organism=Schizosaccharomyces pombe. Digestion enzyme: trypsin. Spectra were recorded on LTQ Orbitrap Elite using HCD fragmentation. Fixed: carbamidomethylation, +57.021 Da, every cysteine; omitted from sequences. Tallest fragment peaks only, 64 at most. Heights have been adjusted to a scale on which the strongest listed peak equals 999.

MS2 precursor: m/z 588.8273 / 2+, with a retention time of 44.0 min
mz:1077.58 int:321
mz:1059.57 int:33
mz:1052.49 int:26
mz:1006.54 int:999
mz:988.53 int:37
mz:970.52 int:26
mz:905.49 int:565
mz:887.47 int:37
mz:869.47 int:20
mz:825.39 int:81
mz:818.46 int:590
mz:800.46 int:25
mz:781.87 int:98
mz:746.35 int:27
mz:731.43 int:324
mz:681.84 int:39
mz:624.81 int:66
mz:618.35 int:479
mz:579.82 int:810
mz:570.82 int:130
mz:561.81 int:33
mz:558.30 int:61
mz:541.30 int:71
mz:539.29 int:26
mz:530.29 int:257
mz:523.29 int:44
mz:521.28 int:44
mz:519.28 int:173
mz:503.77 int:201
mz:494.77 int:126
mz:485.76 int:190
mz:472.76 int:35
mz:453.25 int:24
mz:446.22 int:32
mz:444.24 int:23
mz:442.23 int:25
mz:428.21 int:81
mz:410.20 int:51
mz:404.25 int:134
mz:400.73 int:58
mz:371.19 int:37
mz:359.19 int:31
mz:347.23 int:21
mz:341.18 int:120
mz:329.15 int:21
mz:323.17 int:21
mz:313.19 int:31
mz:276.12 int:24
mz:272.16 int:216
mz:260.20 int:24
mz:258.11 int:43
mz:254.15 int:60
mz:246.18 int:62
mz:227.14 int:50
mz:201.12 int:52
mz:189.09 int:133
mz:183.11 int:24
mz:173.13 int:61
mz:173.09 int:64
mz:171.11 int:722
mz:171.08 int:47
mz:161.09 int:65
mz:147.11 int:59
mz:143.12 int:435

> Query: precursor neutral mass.
1175.640 Da [(m/z − 1.00728) × 2].

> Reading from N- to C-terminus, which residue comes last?
K, that is, lysine.

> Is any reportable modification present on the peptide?
Nope.

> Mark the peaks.
y1 147.11, y2 260.20, y3 347.23, y4 404.25, y5 519.28, y6 618.35, y7 731.43, y8 818.46, y9 905.49, y9^2 453.25, y10 1006.54, y10^2 503.77, y11 1077.58, y11^2 539.29, b2 171.11, b3 272.16, b4 359.19, b5 446.22, y8-H2O^2 400.73, y9-H2O 887.47, y9-H2O^2 444.24, y10-H2O 988.53, y10-H2O^2 494.77, y11-H2O 1059.57, y11-H2O^2 530.29, b3-H2O 254.15, b4-H2O 341.18, b5-H2O 428.21, b6-H2O 541.30, a2 143.12, precursor-H2O^2 579.82, int(TS-CO) 161.09, int(TS-H2O) 171.08, int(AT) 173.09, int(SI-CO) 173.13, int(SI-H2O) 183.11, int(TS) 189.09, int(SI) 201.12, int(TSS-H2O) 258.11, int(TSS) 276.12

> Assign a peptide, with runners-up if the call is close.
VATSSIVDGSIK
P(correct): 99%

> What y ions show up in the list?
y1, y2, y3, y4, y5, y6, y7, y8, y9, y10 and y11.